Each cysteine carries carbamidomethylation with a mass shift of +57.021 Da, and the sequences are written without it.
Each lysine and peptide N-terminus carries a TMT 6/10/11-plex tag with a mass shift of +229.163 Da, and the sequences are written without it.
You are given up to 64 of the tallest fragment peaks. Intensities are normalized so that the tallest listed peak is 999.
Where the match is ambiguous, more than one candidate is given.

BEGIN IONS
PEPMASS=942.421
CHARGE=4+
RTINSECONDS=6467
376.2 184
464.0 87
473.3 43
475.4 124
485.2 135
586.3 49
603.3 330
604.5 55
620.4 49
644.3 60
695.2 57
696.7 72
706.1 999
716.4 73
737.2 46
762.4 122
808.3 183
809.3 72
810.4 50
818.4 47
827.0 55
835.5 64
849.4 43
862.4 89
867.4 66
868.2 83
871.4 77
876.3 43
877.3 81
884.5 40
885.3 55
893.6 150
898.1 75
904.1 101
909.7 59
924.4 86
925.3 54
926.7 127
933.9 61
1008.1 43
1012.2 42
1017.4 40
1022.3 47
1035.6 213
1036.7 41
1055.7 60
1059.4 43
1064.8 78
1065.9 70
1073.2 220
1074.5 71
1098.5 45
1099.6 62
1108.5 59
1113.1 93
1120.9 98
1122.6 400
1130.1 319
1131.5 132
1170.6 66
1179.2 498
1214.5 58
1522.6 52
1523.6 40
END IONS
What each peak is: 376.2 is y_1 +K; 475.4 is y_2 +V; 603.3 is y_3 +Q; 716.4 is y_4 +I; 926.7 is y_6 +PL; 464.0 is y_6²⁺; 1098.5 is y_8 +GD; 706.1 is y_11²⁺ +PQS; 762.4 is y_12²⁺ +L; 924.4 is y_15²⁺ +NPL; 1122.6 is b_17²⁺; 1179.2 is b_18²⁺ +L; 808.3 is b_5-H3PO4; 1073.2 is b_17-H3PO4²⁺; 1130.1 is b_18-H3PO4²⁺; 604.5 is y_3+i; 809.3 is b_5-H3PO4+i
First choice: NIS[+79.9663]S[+79.9663]DDS[+79.9663]EDGLDDSNPLLPQSGDPLIQVK, likely; or NIS[+79.9663]S[+79.9663]DDSEDGLDDS[+79.9663]NPLLPQSGDPLIQVK, long shot
Neutral mass: 3765.655 Da

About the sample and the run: The sample comes from Homo sapiens. Experimental condition: strain: HEK293T; material: cells; extract: phosphopeptide enrichment (Fe-NTA); fraction: 4. Peptides were produced with trypsin as the protease. Measured on Orbitrap Fusion Lumos (CID). Fragment m/z values are accurate only to about 0.5.